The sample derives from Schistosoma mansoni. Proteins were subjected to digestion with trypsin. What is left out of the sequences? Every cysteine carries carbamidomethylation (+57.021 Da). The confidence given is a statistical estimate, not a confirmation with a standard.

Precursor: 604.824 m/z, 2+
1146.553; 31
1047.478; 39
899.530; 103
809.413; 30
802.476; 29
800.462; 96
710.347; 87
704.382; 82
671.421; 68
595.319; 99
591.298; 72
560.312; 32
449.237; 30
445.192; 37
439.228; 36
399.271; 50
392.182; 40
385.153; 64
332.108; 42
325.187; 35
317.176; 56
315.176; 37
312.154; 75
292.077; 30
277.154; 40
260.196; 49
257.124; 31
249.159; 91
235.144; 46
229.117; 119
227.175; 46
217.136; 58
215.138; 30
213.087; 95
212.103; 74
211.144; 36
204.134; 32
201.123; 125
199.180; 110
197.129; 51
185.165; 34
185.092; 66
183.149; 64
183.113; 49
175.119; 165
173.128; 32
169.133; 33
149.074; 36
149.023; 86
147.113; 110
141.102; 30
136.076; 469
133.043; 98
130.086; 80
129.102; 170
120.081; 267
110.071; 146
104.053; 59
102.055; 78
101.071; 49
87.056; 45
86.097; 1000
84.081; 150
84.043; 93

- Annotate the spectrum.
  84.043 -> immonium E-H2O | 84.081 -> immonium K-NH3 | 86.097 -> immonium L/I | 102.055 -> immonium E | 129.102 -> y(1)-H2O | 130.086 -> y(1)-NH3 | 136.076 -> immonium Y | 147.113 -> y(1) | 201.123 -> a(2) | 229.117 -> b(2) | 260.196 -> y(2) | 332.108 -> internal SDE | 392.182 -> b(3) | 445.192 -> internal LSDE | 591.298 -> y(5) | 704.382 -> y(6)

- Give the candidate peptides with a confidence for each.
  IDYILSDELK [99%]

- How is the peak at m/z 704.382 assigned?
  At m/z 704.382: y(6), corresponding to the last 6 residues (LSDELK), charge 1+.

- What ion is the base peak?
  The m/z 86.097 peak is immonium L/I, meaning the immonium ion of leucine or isoleucine.

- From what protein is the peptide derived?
  Valine--tRNA ligase (A0A3Q0KJL0), residues 1167 to 1176.

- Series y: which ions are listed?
  y1, y2, y5 and y6.